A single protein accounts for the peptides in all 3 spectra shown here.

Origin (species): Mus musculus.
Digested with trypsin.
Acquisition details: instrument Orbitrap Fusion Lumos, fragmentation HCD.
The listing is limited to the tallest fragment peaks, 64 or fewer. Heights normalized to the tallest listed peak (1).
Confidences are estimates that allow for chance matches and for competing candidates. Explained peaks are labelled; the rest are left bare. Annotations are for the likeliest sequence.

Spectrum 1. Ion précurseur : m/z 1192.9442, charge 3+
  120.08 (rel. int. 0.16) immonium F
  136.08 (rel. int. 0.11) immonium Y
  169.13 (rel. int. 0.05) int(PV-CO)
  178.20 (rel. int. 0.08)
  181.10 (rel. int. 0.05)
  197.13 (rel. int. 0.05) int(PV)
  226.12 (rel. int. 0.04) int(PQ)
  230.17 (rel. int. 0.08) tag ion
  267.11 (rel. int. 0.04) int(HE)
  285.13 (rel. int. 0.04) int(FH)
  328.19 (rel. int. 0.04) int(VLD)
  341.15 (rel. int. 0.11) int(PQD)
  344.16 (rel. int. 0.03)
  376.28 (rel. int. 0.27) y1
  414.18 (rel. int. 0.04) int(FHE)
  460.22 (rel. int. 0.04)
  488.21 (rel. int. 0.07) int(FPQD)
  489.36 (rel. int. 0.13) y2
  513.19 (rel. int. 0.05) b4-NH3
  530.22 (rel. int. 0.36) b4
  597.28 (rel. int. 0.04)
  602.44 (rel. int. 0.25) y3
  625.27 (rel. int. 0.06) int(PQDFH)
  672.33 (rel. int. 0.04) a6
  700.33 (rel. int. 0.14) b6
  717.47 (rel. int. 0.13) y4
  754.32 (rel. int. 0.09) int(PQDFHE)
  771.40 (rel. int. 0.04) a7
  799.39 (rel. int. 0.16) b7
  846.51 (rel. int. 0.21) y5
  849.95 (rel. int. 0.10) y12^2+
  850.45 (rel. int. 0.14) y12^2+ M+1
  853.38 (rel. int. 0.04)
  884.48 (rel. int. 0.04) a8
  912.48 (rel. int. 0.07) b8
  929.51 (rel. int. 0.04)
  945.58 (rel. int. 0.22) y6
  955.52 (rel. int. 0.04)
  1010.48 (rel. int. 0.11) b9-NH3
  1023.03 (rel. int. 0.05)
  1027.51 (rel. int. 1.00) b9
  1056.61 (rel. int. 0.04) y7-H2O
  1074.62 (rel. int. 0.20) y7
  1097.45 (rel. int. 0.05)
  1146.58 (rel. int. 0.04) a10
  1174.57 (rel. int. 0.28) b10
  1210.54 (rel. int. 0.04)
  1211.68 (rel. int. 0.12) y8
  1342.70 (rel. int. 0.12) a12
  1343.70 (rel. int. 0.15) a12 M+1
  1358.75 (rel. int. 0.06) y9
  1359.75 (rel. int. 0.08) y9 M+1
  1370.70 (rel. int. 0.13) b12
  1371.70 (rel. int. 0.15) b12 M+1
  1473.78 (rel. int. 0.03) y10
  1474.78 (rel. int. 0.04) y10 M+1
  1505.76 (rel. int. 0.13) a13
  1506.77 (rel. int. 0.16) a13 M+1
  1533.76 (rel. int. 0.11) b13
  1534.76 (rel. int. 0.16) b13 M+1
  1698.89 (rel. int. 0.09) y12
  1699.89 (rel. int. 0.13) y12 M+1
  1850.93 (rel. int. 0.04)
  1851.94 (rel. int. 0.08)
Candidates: {"REEDGIVLDFPVYPTFPQDFHEVEDLIK[TMT6plex]": "almost certain, 99%"}

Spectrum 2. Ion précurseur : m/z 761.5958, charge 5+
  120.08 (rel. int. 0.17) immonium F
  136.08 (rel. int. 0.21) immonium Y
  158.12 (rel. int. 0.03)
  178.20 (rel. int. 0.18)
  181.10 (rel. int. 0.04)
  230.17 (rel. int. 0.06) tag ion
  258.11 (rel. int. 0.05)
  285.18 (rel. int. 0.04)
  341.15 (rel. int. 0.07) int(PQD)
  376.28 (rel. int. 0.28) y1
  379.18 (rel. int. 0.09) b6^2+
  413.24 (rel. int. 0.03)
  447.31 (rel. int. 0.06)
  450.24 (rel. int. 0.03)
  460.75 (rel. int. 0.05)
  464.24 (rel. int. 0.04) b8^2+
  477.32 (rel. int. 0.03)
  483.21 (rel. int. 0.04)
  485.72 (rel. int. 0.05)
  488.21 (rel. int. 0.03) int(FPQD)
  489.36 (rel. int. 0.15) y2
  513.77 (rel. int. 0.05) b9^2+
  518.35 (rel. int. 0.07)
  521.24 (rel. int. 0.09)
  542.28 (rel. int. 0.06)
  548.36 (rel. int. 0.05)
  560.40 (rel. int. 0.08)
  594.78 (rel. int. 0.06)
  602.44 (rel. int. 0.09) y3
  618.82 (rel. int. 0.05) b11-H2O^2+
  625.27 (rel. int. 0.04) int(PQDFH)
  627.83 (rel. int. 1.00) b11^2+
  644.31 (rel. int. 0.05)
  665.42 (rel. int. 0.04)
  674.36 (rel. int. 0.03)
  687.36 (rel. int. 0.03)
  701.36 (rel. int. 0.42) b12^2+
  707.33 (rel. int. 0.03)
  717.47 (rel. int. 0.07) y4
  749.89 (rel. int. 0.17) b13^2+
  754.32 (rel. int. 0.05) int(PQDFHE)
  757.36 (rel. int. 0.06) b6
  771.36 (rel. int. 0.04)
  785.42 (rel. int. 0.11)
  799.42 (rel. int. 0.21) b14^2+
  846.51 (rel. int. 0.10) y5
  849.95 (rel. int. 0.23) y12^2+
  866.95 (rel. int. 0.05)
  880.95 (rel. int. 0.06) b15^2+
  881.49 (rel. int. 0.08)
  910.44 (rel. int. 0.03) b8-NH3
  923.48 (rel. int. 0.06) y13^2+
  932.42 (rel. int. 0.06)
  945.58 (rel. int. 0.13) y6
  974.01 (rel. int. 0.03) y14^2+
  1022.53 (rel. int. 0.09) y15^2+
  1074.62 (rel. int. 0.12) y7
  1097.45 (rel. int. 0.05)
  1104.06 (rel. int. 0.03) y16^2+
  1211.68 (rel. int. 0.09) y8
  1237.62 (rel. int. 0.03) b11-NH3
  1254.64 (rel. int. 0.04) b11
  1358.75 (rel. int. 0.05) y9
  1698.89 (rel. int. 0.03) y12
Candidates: {"ARREEDGIVLDFPVYPTFPQDFHEVEDLIK[TMT6plex]": "almost certain, 99%"}

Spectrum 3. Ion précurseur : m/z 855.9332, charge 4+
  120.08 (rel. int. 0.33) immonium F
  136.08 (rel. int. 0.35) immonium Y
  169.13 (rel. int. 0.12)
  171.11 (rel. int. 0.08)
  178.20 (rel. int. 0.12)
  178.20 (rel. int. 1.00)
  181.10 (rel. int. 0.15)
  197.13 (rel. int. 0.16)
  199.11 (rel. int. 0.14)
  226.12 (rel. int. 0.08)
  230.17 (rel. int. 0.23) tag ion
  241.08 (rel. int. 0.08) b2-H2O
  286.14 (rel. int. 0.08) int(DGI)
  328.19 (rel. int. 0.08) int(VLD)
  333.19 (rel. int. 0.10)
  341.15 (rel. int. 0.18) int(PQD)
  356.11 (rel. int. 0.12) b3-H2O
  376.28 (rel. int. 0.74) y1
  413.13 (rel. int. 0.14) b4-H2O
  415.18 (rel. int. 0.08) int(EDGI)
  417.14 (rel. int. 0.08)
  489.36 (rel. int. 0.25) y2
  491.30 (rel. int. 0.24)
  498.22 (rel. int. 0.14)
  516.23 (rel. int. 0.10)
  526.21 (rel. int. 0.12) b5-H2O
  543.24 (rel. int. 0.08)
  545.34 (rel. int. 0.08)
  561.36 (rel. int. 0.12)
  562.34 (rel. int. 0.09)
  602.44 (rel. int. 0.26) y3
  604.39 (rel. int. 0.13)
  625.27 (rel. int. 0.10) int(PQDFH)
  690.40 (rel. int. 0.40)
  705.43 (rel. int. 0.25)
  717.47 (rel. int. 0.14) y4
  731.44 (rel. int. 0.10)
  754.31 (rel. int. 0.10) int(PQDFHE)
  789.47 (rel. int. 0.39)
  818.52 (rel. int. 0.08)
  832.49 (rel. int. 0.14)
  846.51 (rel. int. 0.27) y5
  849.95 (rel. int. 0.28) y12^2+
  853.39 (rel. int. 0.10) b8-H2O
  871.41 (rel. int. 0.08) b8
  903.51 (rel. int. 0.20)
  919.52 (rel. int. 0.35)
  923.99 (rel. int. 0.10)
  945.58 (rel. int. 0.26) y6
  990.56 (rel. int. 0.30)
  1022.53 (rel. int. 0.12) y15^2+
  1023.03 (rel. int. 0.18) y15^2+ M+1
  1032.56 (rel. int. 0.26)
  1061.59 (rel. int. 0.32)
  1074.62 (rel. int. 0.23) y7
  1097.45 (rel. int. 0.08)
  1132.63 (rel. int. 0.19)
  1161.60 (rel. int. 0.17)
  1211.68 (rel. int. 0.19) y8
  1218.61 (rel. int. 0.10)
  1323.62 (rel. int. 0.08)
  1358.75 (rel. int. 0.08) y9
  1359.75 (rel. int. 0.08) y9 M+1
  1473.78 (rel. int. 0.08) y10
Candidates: {"EEDGIVLDFPVYPTFPQDFHEVEDLIK[TMT6plex]": "almost certain, 99%"}

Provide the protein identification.
Phenazine biosynthesis-like domain-containing protein 2 (Pbld2, Q9CXN7).

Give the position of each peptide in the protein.
ARREEDGIVLDFPVYPTFPQDFHEVEDLIK (112-141), REEDGIVLDFPVYPTFPQDFHEVEDLIK (114-141), EEDGIVLDFPVYPTFPQDFHEVEDLIK (115-141).

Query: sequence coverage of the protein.
10% (30 of 288 residues).